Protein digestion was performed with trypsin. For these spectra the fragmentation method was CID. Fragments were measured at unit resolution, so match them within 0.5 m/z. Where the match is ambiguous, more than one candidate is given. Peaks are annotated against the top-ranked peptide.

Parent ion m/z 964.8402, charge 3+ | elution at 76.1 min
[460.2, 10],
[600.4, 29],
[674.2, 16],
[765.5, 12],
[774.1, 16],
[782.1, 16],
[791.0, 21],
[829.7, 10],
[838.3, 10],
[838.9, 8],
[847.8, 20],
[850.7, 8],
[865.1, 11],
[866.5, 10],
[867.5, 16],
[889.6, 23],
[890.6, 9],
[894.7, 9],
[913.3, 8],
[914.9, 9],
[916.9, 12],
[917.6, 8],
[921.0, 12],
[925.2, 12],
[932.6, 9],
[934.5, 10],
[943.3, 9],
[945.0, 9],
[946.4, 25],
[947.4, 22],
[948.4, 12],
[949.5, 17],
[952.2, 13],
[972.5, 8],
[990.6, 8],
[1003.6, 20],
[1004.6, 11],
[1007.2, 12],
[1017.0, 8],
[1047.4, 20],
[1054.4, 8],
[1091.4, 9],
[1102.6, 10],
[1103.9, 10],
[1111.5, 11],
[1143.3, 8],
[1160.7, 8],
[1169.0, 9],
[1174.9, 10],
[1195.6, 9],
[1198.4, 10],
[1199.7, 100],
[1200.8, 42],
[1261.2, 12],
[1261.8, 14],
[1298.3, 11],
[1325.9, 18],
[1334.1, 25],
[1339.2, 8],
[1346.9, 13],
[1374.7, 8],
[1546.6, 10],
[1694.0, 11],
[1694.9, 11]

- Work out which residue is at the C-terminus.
  The residue is lysine (K).

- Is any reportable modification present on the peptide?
  No, none.

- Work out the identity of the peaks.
  460.2 is y4 | 1003.6 is y9 | 1102.6 is y10 | 1199.7 is y11 | 1346.9 is y12 | 674.2 is y12²⁺ | 925.2 is y17²⁺ | 1047.4 is y19²⁺ | 1103.9 is y20²⁺ | 1298.3 is y24²⁺ | 1334.1 is y25²⁺ | 600.4 is b6 | 1374.7 is b13 | 774.1 is b15²⁺ | 1694.0 is b16 | 847.8 is b16²⁺ | 1160.7 is b22²⁺ | 1004.6 is y9 iso1 | 1200.8 is y11 iso1 | 1694.9 is b16 iso1

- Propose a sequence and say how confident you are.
  IIANSTSLEDSKDTAFPVTDTIIELAK - confident, 99%

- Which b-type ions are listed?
  b6, b13, b15, b16 and b22.